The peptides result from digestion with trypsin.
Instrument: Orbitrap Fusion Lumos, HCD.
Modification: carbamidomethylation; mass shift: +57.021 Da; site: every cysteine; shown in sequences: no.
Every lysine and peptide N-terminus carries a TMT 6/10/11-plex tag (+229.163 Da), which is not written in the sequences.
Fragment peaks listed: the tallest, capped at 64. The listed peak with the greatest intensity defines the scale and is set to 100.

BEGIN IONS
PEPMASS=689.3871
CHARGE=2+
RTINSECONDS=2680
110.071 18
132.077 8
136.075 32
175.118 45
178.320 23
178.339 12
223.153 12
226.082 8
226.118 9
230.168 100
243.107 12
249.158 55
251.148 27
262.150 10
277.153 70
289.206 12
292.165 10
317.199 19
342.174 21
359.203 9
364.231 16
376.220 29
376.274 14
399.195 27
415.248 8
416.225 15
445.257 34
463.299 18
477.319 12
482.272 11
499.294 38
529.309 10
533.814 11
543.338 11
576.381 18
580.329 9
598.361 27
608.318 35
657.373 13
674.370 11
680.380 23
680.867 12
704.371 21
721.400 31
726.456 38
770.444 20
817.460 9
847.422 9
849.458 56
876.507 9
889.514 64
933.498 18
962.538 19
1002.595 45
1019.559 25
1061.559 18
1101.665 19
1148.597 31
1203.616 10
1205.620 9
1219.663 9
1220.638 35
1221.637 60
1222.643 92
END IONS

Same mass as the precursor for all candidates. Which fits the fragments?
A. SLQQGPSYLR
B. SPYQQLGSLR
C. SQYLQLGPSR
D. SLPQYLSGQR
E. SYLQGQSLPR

Answer: C, SQYLQLGPSR. The counts of b and y ions that match are 3 for A, 3 for B, 16 for C, 3 for D and 5 for E.

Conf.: firm
Labelled peaks:
136.075	Imm-Y
175.118	y1
230.168	whole tag
262.150	y2
289.206	a1
317.199	b1
342.174	y3-NH3
359.203	y3
399.195	y4-NH3
416.225	y4
445.257	b2
529.309	y5
580.329	a3
608.318	b3
657.373	y6
680.380	p-H2O 2+
680.867	p-NH3 2+
704.371	b4-NH3
721.400	b4
770.444	y7
849.458	b5
933.498	y8
962.538	b6
1019.559	b7
1061.559	y9